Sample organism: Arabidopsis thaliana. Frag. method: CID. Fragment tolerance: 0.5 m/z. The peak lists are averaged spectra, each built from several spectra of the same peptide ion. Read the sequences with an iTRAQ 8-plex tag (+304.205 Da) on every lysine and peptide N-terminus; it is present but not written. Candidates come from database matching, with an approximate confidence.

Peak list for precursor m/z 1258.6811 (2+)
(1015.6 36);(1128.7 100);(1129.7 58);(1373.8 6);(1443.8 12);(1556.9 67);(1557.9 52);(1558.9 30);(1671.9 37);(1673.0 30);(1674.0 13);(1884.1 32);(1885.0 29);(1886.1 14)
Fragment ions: 1128.7 = y10, 1556.9 = y14, 1129.7 = y10 13C, 1557.9 = y14 13C, 1671.9 = y15, 1015.6 = y9, 1884.1 = y17, 1673.0 = y15 13C, 1885.0 = y17 13C, 1443.8 = y13
First choice: AGLSPDDLAEDLGPLFEAIIR [0.90]
Mods: only the fixed ones; Bonds covered: 6 of 20; Protein match: Putative elongation factor TypA-like SVR3, chloroplastic (SVR3, F4K410); Position in protein: 249-269; Order not shown by the fragments: A1-S4, P5-D6, A9-D11, G13-R21